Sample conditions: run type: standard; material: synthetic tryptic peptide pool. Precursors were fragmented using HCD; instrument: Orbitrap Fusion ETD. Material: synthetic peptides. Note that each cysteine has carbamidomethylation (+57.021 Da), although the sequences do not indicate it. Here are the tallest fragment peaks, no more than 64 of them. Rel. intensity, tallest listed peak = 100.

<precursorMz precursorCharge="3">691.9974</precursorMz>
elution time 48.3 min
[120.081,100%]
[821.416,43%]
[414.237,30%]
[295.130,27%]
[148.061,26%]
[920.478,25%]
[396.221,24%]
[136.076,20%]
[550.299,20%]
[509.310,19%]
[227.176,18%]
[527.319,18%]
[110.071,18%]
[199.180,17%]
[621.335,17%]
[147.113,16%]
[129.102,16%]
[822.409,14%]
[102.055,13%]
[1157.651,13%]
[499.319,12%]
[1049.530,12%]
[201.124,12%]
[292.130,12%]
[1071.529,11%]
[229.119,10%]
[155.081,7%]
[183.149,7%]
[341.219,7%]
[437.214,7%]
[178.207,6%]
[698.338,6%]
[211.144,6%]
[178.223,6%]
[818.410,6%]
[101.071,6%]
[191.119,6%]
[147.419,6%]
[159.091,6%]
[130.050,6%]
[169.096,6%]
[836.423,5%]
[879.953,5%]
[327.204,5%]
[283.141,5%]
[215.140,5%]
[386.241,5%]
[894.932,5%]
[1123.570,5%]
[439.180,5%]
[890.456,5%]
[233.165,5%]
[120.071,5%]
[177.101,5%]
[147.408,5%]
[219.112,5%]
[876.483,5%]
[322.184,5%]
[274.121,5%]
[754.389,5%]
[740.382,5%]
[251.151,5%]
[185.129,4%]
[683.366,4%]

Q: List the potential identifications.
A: DLAHLAAEVEGKCLQSGFE, 0.90

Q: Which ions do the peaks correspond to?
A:
Q immonium	101.071
E immonium	102.055
H immonium	110.071
F immonium	120.081
y1-H2O	130.050
y1	148.061
int(LA)	185.129
a2	201.124
b4(2+)	219.112
b2	229.119
int(HL)	251.151
int(CL)	274.121
int(SGF)	292.130
y2	295.130
int(LAH)	322.184
int(VEGK)	414.237
b4	437.214
y4	439.180
b5	550.299
b6	621.335
b14(2+)	754.389
b15(2+)	818.410
b8	821.416
b8 13C	822.409
b9	920.478
b10	1049.530

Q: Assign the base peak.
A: It is F immonium at m/z 120.081: the immonium ion of phenylalanine.

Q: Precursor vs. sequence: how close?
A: A theoretical m/z of 692.0018 puts the error at -6.4 ppm.